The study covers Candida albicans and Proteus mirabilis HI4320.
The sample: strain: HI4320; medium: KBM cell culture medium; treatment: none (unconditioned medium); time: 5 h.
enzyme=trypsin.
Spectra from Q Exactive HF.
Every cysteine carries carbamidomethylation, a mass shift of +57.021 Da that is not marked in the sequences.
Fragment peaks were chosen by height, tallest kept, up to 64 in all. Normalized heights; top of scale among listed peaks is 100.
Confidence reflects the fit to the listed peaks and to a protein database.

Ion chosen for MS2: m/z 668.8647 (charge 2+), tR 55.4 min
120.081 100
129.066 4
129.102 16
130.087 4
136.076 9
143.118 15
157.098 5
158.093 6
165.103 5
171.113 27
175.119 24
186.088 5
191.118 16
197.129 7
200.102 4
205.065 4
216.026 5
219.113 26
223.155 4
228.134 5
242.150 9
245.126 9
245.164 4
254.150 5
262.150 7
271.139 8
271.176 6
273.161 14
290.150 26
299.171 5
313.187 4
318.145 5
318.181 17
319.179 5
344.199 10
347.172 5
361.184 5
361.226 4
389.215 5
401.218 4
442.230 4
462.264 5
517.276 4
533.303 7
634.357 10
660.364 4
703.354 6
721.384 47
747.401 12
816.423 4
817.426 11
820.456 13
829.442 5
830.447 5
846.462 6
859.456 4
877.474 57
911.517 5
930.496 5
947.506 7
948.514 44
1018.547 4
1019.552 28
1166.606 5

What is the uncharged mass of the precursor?
First m/z − 1.00728, then × 2: 1335.715 Da.

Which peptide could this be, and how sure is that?
- VAFAAGVSTATVSR (confidence 0.99)

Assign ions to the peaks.
immonium F	120.081
AG internal	129.066
GV-CO internal	129.102
a2	143.118
GV internal	157.098
y1-NH3	158.093
b2	171.113
y1	175.119
AF-CO internal	191.118
AAG internal	200.102
AF internal	219.113
AGV internal	228.134
y2-NH3	245.126
y2	262.150
AFA internal	290.150
AAGV internal	299.171
b3	318.181
y3-NH3	344.199
FAAG internal	347.172
y3	361.226
b4	389.215
y4	462.264
b6	517.276
y5	533.303
y6	634.357
parent-NH3++	660.364
y7	721.384
y8	820.456
y9-H2O	859.456
y9	877.474
y10-H2O	930.496
y10	948.514
y11	1019.552
y12	1166.606

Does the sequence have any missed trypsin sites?
The peptide contains none.

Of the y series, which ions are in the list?
y1, y2, y3, y4, y5, y6, y7, y8, y9, y10, y11 and y12.